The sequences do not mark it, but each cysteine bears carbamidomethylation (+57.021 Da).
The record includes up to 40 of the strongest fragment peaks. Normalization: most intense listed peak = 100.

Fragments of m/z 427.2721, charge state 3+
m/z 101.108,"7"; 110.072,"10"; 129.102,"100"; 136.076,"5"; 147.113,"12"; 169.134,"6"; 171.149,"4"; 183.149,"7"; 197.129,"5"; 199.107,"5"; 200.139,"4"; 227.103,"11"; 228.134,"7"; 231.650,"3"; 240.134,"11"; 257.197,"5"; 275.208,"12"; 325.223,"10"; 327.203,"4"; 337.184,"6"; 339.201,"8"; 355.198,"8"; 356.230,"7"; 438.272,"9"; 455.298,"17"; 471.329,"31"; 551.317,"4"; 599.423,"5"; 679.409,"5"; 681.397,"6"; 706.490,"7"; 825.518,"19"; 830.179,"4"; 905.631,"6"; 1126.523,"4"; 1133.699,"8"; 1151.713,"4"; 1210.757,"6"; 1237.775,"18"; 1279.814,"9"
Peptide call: KQVVPEKPVKK
Reliability: strong
Modified residues: none | Theoretical neutral mass: 1278.8024 Da | Share of listed intensity explained: 72% | Cleavages seen: 7 of 10 | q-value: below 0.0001 | Protein: Activated RNA polymerase II transcriptional coactivator p15 (Sub1, Q63396) | Residues: 29-39 | Species: Rattus norvegicus | Precursor neutral mass: 1278.794 Da | Order not fixed by the main ion series: Q2-V3, P5-E6, P8-V9
Peaks accounted for:
ion	m/z
a1	101.108
y1-H2O	129.102
y1	147.113
b2-NH3	240.134
y2-H2O	257.197
y2	275.208
int(KPV)	325.223
int(QVV)	327.203
b3-NH3	339.201
int(PEK)	355.198
b3	356.230
b4-NH3	438.272
b4	455.298
y4	471.329
int(PEKPV)	551.317
y5	599.423
int(PEKPVK)	679.409
b6	681.397
y7	825.518
b10	1133.699
y10	1151.713
parent	1279.814

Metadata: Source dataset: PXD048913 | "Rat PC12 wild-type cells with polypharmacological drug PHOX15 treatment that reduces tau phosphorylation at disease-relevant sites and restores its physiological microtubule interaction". In terms of species, the sample is from Rattus norvegicus. Protease used: trypsin. For these measurements the instrument was Q Exactive.